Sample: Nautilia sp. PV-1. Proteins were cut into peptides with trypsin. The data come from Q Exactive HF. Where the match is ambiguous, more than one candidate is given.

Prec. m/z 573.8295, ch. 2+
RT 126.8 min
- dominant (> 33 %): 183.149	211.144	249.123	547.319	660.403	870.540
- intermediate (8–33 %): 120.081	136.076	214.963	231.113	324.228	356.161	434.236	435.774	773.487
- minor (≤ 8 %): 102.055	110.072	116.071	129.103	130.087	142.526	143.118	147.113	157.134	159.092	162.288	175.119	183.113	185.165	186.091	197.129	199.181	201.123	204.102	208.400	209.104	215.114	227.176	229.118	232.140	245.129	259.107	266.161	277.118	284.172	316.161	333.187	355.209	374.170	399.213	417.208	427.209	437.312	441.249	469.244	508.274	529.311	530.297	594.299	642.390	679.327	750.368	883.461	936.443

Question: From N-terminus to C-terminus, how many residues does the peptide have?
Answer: Residue count: 10.

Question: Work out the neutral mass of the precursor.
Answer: It comes to 1145.644 Da, via (m/z − 1.00728) × 2.

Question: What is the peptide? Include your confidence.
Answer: EFPIILTTGR
Probability: 99%

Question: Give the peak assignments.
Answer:
  660.403 y6
  183.149 internal PI-CO
  547.319 y5
  870.540 y8
  249.123 a2
  211.144 internal PI
  434.236 y4
  773.487 y7
  120.081 Imm-F
  324.228 internal PII
  435.774 y8(2+)
  356.161 b3-H2O
  175.119 y1
  277.118 b2
  469.244 b4-H2O
  259.107 b2-H2O
  333.187 y3
  199.181 internal II-CO
  232.140 y2
  437.312 internal PIIL
  227.176 internal II
  245.129 internal FP
  316.161 y3-NH3
  374.170 b3
  215.114 y2-NH3
  417.208 y4-NH3
  642.390 y6-H2O
  530.297 y5-NH3
  529.311 y5-H2O
  102.055 a1

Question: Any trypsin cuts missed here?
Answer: There are none.

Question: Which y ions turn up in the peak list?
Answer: y1, y2, y3, y4, y5, y6, y7 and y8.

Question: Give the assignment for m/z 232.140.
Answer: That's y2 at m/z 232.140, in other words the last 2 residues (GR), charge 1+.